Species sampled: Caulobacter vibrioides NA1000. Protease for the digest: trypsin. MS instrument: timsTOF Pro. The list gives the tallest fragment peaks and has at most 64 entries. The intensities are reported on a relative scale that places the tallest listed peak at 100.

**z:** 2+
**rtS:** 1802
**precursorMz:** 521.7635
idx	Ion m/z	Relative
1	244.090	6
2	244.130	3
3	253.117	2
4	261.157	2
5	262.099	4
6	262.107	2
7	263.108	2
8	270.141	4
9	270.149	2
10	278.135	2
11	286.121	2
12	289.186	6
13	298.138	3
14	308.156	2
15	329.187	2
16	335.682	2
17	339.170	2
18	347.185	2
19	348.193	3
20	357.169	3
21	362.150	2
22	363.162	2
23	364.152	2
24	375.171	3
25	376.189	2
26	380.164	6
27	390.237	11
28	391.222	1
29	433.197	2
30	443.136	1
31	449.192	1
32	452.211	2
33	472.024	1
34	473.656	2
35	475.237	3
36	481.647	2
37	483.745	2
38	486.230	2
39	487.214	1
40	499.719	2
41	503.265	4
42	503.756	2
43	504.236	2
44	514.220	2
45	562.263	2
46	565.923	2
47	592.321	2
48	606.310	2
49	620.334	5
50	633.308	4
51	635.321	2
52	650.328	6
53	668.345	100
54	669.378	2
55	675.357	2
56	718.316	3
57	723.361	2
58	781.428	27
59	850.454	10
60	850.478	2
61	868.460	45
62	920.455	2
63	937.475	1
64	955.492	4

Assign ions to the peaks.
289.186 -> y3 | 390.237 -> y4 | 668.345 -> y6 | 781.428 -> y7 | 391.222 -> y7++ | 868.460 -> y8 | 955.492 -> y9 | 262.107 -> b3 | 503.265 -> y5-H2O | 650.328 -> y6-H2O | 850.454 -> y8-H2O | 937.475 -> y9-H2O | 244.090 -> b3-H2O | 504.236 -> b5-H2O | 244.130 -> TAA internal | 348.193 -> SIF internal | 375.171 -> MTAA internal | 380.164 -> FMT internal

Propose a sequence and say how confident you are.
{"SSSIFMTAAK": "confident"}

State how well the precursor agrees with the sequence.
The theoretical value, m/z 521.7655, yields a relative error of -3.9 ppm.

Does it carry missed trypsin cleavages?
Missed cleavages: none.

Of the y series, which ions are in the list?
y3, y4, y6, y7, y8 and y9.

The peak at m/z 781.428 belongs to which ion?
You are looking at y7 at m/z 781.428, which corresponds to the last 7 residues (IFMTAAK), charge 1+.